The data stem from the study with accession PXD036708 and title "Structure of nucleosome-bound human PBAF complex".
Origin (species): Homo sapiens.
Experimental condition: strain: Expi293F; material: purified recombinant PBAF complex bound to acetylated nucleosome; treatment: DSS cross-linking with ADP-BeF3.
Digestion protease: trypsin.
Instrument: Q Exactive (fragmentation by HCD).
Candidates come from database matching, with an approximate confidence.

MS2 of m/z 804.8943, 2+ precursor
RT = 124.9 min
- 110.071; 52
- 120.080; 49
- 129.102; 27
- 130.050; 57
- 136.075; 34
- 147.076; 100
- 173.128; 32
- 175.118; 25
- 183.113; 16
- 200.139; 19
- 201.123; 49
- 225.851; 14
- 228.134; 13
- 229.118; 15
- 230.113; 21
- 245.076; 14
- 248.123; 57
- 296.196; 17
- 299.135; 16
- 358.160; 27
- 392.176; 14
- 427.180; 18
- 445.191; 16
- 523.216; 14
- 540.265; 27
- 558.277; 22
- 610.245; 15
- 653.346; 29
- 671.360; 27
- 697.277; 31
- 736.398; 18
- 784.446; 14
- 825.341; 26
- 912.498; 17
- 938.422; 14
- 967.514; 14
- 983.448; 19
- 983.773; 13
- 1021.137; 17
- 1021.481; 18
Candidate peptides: {"ISIEDLLQSSMGSTQ": "90%"}
Modified residues: none
Chemical formula: C66H113N17O27S
Calculated monoisotopic mass: 1607.7713 Da
Precursor error: +1.7 ppm
Share of listed intensity explained: 65%
Bonds covered: 10 of 14
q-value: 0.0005
Protein's organism: Homo sapiens
Specificity: one end was not made by the enzyme
Explained peaks:
- 110.071; 52 (?)
- 120.080; 49 (?)
- 129.102; 27 (?)
- 130.050; 57 (y1-17)
- 136.075; 34 (?)
- 147.076; 100 (y1)
- 173.128; 32 (a2)
- 175.118; 25 (?)
- 183.113; 16 (b2-18)
- 200.139; 19 (?)
- 201.123; 49 (b2)
- 225.851; 14 (?)
- 228.134; 13 (?)
- 229.118; 15 (int DL)
- 230.113; 21 (y2-18)
- 245.076; 14 (int ED)
- 248.123; 57 (y2)
- 296.196; 17 (b3-18)
- 299.135; 16 (?)
- 358.160; 27 (int IED)
- 392.176; 14 (y4)
- 427.180; 18 (?)
- 445.191; 16 (int SIED)
- 523.216; 14 (y5)
- 540.265; 27 (b5-18)
- 558.277; 22 (b5)
- 610.245; 15 (y6)
- 653.346; 29 (b6-18)
- 671.360; 27 (b6)
- 697.277; 31 (y7)
- 736.398; 18 (?)
- 784.446; 14 (b7)
- 825.341; 26 (y8)
- 912.498; 17 (b8)
- 938.422; 14 (y9)
- 967.514; 14 (?)
- 983.448; 19 (?)
- 983.773; 13 (?)
- 1021.137; 17 (?)
- 1021.481; 18 (?)